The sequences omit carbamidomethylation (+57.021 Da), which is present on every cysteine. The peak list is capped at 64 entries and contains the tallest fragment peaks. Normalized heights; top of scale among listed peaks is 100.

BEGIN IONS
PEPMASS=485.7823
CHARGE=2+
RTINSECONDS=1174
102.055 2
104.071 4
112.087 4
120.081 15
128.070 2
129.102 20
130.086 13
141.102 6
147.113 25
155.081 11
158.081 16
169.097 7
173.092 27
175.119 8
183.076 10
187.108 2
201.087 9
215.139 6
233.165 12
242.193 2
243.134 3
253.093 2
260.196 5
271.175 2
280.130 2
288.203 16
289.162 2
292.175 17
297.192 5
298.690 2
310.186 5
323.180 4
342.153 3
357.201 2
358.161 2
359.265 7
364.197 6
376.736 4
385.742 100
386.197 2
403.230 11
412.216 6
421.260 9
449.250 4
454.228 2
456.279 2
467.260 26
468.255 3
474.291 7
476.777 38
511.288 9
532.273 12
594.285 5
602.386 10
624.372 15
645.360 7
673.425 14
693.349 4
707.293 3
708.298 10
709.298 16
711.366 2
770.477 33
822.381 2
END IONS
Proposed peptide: EAPAKDVLK
How sure: 99%
Alternative assignments: none
Intensity explained: 61%; Observed mass: 969.550 Da; Stretches of unproven order: none
Fragment assignments: 102.06: a1, 129.10: y1-H2O, 130.09: y1-NH3, 141.10: int. AP-CO, 147.11: y1, 169.10: int. AP, 173.09: a2, 183.08: b2-H2O, 201.09: b2, 260.20: y2, 280.13: b3-H2O, 297.19: int. PAK, 359.27: y3, 376.74: y7-H2O++, 385.74: y7++, 412.22: int. PAKD, 421.26: y8++, 456.28: y4-H2O, 474.29: y4, 476.78: precursor-H2O++, 511.29: int. PAKDV, 594.29: b6-H2O, 602.39: y5, 624.37: int. PAKDVL, 673.43: y6, 711.37: b7, 770.48: y7

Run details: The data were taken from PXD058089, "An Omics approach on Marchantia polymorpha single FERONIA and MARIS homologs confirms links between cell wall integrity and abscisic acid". Source species: Marchantia polymorpha. Sample conditions: run type: fraction series; material: thallus with rhizoids; pooled conditions: Tak-1, Tak-2, Mpfer-1, Mpmri-1; extract: strong cation exchange fractionation; fraction: SCX fraction 6. The digest was prepared with trypsin. Instrument: Q Exactive Plus, HCD.